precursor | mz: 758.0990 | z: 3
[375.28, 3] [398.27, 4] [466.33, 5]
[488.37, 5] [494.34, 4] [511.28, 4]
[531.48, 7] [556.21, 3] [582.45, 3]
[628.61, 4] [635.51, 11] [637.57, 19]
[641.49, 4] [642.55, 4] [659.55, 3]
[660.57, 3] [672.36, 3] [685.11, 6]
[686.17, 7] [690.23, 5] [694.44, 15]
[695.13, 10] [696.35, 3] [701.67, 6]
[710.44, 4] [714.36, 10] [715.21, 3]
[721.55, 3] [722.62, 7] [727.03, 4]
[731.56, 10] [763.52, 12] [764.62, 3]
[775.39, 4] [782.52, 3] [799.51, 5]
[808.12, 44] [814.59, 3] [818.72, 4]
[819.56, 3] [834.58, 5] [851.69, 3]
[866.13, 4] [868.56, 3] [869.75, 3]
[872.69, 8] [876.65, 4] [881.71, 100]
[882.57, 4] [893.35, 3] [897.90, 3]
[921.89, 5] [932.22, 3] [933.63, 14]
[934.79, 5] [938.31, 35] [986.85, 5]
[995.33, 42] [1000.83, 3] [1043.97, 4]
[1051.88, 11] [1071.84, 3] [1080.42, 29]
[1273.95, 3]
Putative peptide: IGLNLFNINPDKGIQFLISR (confidence 99%)
Mods: none; Elemental formula: C105H170N28O28; Calculated monoisotopic mass: 2271.2739 Da; Mass error: +0.5 ppm; Measured neutral mass: 2271.275 Da; Order taken from the database: N7-I8, P10-K12, I18-R20
Fragment matches: 881.71 y_15 2+; 808.12 y_14 2+; 995.33 y_17 2+; 938.31 y_16 2+; 1080.42 y_19 2+; 637.57 y_11 2+; 694.44 y_12 2+; 933.63 y_8; 763.52 y_6; 1051.88 y_18 2+; 635.51 y_5; 488.37 y_4; 934.79 y_8 M+1; 876.65 y_7; 494.34 b_5-NH3; 398.27 b_4; 511.28 b_5; 868.56 b_8-NH3; 375.28 y_3; 764.62 y_6 M+1

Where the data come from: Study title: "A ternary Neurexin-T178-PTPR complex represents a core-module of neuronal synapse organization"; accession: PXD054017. The study covers Mus musculus and Rattus norvegicus. Sample details: material: brain membrane fraction; treatment: affinity purification with anti-RTN4R; method: Orbitrap Elite, CID top10. Protein cleavage by trypsin. Expect fragment mass errors of up to 0.5 m/z.